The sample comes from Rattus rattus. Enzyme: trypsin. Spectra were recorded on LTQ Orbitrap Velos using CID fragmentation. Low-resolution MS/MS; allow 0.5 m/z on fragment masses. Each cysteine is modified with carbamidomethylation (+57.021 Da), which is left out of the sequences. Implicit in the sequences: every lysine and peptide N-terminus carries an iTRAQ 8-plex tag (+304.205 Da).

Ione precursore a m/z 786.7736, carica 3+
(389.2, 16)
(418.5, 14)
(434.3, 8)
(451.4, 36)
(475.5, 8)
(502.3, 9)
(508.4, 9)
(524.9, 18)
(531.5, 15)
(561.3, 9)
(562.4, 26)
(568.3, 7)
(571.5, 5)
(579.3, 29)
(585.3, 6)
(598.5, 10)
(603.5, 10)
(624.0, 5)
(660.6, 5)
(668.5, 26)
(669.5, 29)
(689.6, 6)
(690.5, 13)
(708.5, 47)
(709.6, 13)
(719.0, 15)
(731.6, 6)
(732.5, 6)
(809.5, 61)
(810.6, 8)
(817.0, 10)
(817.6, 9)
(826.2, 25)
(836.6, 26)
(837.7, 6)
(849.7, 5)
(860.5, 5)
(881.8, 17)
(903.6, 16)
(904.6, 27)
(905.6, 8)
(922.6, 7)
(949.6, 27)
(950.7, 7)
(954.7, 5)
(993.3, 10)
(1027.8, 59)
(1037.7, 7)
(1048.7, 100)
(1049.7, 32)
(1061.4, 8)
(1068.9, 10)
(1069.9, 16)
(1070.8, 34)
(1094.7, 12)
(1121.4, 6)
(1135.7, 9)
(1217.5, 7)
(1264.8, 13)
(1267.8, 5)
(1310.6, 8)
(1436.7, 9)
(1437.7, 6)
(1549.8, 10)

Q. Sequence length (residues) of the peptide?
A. Peptide length = 16 residues.

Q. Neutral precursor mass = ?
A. Neutral mass = 3 × (m/z − 1.00728) = 2357.299 Da.

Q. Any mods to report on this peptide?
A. Yes, this peptide carries oxidation on M5.

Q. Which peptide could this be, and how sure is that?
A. LLSAM[+15.9949]LVSEGDLTEQK
ID confidence: almost certain, 99%
Competing matches: none close

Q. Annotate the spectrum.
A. b1 418.5, y1-17 434.3, y1 451.4, b6(2+) 475.5, b7(2+) 524.9, b2 531.5, y2-17 562.4, b8(2+) 568.3, y2 579.3, y8-18(2+) 603.5, b9-18(2+) 624.0, b4 689.6, y3-18 690.5, y3 708.5, y3+i 709.6, b11(2+) 719.0, y4 809.5, y4+i 810.6, b13-18(2+) 817.0, b13(2+) 826.2, b5 836.6, b5+i 837.7, b14-18(2+) 881.8, y5-18 904.6, y5-18+i 905.6, y5 922.6, b6 949.6, b6+i 950.7, b15(2+) 954.7, y6 1037.7, b7 1048.7, b7+i 1049.7, y7 1094.7, b8 1135.7, b9 1264.8, y9 1310.6, b11 1436.7, b11+i 1437.7, b12 1549.8

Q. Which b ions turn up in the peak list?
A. b1, b2, b4, b5, b6, b7, b8, b9, b11, b12, b13 and b15.

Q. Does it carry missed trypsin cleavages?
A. Missed cleavages: none.

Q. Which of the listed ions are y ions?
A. y1, y2, y3, y4, y5, y6, y7 and y9.

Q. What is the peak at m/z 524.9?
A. The annotation at m/z 524.9 is b7(2+), which stands for the first 7 residues (LLSAMLV), charge 2+.